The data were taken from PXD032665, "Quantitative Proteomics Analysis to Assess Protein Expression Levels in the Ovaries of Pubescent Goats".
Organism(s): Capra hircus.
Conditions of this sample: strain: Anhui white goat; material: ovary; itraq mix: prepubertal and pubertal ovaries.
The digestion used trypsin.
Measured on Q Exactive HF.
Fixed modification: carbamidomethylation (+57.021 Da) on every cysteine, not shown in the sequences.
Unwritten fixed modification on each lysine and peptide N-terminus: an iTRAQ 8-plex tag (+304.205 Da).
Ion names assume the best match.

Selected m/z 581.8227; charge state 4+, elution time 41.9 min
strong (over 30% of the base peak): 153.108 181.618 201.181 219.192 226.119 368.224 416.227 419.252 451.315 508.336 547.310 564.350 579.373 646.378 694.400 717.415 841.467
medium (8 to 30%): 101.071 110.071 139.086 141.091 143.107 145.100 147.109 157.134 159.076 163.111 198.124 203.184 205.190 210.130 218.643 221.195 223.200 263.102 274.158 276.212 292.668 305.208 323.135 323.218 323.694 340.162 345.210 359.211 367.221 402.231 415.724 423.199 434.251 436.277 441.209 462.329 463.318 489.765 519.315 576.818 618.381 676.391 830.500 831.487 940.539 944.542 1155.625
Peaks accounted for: -
Assignment: no reliable match
Observed mass: 2323.262 Da